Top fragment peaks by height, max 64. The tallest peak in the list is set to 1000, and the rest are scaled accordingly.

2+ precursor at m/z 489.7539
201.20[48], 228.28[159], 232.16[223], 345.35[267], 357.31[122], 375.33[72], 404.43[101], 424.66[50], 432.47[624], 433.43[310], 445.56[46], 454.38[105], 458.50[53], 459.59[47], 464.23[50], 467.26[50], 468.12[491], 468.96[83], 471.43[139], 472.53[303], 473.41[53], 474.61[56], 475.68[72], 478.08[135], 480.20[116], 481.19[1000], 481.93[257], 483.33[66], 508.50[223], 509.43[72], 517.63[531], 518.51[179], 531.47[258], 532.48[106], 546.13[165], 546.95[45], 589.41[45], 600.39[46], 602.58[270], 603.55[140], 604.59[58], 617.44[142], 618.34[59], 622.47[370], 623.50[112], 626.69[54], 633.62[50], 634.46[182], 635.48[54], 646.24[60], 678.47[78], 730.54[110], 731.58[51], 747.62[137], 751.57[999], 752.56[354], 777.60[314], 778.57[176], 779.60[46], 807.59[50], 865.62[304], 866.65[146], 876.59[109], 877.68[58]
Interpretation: INENYIGR [99%]
Modified residues: none; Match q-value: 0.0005; Residues the ladder does not order: G7-R8
Peak labels:
b2: 228.28
y2: 232.16
y3: 345.35
b3: 357.31
b4-NH3: 454.38
b4: 471.43
prec-H2O^2: 481.19
y4: 508.50
y4 M+1: 509.43
b5-NH3: 617.44
b5-NH3 M+1: 618.34
y5: 622.47
y5 M+1: 623.50
b5: 634.46
b5 M+1: 635.48
b6-NH3: 730.54
b6-NH3 M+1: 731.58
b6: 747.62
y6: 751.57
y6 M+1: 752.56
y7: 865.62
y7 M+1: 866.65

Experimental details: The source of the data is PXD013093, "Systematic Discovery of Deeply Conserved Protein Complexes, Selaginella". The sample material stems from Selaginella moellendorffii. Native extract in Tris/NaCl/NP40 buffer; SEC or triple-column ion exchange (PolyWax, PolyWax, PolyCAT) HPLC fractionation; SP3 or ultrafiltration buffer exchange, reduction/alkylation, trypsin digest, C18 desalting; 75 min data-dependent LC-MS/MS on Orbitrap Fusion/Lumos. The proteins underwent trypsin digestion. MS instrument: Orbitrap Fusion Lumos. Fragment m/z values are accurate only to about 0.5.